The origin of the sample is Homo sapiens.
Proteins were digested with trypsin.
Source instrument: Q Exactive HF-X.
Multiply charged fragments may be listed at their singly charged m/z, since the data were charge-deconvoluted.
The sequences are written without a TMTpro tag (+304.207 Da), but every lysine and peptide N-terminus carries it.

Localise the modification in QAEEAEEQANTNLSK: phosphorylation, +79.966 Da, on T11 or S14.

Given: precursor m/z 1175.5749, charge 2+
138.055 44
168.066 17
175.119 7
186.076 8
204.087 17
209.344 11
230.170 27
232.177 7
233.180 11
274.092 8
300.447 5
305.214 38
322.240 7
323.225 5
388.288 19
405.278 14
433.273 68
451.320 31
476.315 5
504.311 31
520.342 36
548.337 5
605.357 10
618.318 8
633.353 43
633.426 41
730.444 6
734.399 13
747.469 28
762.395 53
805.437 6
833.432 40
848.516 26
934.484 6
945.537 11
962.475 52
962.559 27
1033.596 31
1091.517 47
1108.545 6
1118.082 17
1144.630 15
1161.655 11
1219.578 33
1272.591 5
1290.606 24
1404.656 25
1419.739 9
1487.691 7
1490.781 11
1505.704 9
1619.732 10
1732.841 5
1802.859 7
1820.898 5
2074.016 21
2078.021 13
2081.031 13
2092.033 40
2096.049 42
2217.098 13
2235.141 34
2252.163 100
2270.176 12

Compatible with y2 at 618.318, b11 at 1505.704 and b13 at 1732.841: S14. Not compatible: T11. The site of modification is S14; the peptide is QAEEAEEQANTNLS(ph)K.

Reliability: secure, 99%
Fragment assignments: 433.27 = b1, 762.40 = b4, 962.48 = b6, 1091.52 = b7, 633.35 = b3, 633.43 = y3-H3PO4, 833.43 = b5, 305.21 = cleaved tag, 520.34 = y2-H3PO4, 1219.58 = b8, 504.31 = b2, 1033.60 = y7-H3PO4, 451.32 = y1, 747.47 = y4-H3PO4, 962.56 = y6-H3PO4, 848.52 = y5-H3PO4, 1404.66 = b10, 1290.61 = b9, 405.28 = a1, 734.40 = a4, 1161.66 = y8-H3PO4, 1490.78 = y11-H3PO4, 605.36 = a3, 1505.70 = b11, 1419.74 = y10-H3PO4, 618.32 = y2, 1487.69 = b11-H2O, 805.44 = a5, 934.48 = a6, 1272.59 = b9-H2O, 476.32 = a2, 1732.84 = b13